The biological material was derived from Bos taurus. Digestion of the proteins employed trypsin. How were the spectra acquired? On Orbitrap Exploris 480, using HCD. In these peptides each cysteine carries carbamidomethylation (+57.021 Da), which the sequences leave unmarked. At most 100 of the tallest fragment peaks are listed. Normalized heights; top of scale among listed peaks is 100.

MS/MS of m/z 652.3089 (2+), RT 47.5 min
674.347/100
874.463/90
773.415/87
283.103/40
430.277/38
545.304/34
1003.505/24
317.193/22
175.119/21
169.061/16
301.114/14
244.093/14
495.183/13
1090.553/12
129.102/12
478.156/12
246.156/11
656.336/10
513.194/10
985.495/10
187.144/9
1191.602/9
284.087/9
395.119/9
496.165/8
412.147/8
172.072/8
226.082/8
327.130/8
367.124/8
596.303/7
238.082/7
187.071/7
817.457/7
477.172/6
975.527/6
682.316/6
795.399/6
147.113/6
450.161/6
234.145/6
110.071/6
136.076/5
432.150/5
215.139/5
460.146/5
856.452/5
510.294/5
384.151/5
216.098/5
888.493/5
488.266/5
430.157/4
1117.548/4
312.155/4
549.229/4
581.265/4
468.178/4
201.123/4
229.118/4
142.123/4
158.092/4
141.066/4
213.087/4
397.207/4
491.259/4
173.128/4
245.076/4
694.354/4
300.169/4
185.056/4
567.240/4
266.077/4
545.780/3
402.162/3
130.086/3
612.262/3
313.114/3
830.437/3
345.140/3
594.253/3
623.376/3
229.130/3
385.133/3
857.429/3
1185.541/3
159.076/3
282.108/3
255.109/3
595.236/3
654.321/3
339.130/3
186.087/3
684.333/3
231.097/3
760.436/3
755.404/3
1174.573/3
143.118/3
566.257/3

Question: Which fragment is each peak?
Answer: 175.119 y1 +R; 246.156 y2 +A; 317.193 y3 +A; 430.277 y4 +I; 545.304 y5 +D; 674.347 y6 +E; 773.415 y7 +V; 874.463 y8 +T; 1003.505 y9 +E; 1117.548 y10 +N; 1174.573 y11 +G; 187.071 b2 +EG; 301.114 b3 +N; 430.157 b4 +E; 158.092 y1-NH3; 229.130 y2-NH3; 300.169 y3-NH3; 656.336 y6-H2O; 755.404 y7-H2O; 856.452 y8-H2O; 857.429 y8-NH3; 985.495 y9-H2O; 169.061 b2-H2O; 283.103 b3-H2O; 284.087 b3-NH3; 412.147 b4-H2O; 513.194 b5-H2O; 612.262 b6-H2O; 159.076 a2; 402.162 a4; 172.072 internal-GN; 173.128 internal-TV-CO; 201.123 internal-TV; 213.087 internal-ET-H2O; 216.098 internal-NE-CO; 226.082 internal-NE-H2O; 229.118 internal-VE; 231.097 internal-ET; 244.093 internal-NE; 245.076 internal-ED; 327.130 internal-NET-H2O; 345.140 internal-NET

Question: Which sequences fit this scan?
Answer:
#1 EGNETVEDIAAR, probability 99%

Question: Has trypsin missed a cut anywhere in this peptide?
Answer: None present.